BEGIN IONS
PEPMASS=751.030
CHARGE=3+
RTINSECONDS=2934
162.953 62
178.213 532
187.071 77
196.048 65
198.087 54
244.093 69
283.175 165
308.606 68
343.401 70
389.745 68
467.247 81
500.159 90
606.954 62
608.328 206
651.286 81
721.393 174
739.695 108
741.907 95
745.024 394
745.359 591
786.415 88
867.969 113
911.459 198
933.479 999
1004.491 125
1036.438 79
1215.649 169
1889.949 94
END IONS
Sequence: QDGESYK[GG]NPGKPDGVNYIR
Estimated probability: 0.90
Runners-up: none
Matched intensity: 72%
Residues whose order the peaks leave open: Q1-D2, G3-E4, S5-Y6, K7-N8, P9-K11, P12-D13, G14-R19
Fragment matches:
- y6, 721.393
- y8, 933.479
- y8^2+, 467.247
- y11, 1215.649
- y11^2+, 608.328
- y13^2+, 786.415
- y15^2+, 911.459
- y17^2+, 1004.491
- b2, 244.093
- b8, 1036.438
- b5-NH3, 500.159
- b11-NH3^2+, 651.286
- prec-H2O^3+, 745.024
- prec-NH3^3+, 745.359
- int(GE), 187.071
- int(PGK), 283.175

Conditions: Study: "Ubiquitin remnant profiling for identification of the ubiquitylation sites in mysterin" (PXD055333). The analysed material came from Homo sapiens. The sample: strain: HEK293T; material: cells; genotype: mysterin RING finger and RZ finger mutant (H4014N/H4509A) overexpression; extract: K-ε-GG ubiquitin remnant peptide enrichment. The digest was prepared with trypsin. Fragmentation was carried out by HCD, with Orbitrap Fusion Lumos as the instrument.